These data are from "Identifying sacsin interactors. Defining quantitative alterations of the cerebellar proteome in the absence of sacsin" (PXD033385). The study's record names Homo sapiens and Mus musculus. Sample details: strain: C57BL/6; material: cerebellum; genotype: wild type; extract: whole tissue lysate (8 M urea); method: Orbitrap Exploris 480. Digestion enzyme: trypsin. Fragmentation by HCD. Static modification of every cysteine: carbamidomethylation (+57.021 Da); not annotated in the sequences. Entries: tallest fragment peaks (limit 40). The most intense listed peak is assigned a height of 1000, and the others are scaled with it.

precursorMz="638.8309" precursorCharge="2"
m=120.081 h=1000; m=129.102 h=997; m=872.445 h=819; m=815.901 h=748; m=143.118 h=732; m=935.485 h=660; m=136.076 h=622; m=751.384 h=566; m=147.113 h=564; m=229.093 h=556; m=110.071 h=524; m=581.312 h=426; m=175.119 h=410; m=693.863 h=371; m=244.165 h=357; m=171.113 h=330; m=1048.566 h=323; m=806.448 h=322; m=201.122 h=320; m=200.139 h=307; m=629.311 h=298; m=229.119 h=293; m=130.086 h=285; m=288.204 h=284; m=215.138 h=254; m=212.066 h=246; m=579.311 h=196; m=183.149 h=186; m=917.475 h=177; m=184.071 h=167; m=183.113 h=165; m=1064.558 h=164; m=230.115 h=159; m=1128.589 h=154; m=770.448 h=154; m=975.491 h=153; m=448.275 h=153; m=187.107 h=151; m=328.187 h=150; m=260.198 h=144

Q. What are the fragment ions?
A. y1 +K (147.113); y2 +L (260.198); y4 +ST (448.275); y5 +M (579.311); y7 +NL (806.448); y8 +E (935.485); y9 +I (1048.566); b2 +NN (229.093); y1-H2O (129.102); y1-NH3 (130.086); y8-H2O (917.475); b2-NH3 (212.066)

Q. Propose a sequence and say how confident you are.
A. NNIENLMSTLK (firm)

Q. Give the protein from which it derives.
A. Dystonin (Dst, Q91ZU6, Mus musculus), residues 1205 to 1215.

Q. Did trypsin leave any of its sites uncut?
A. No missed cleavages.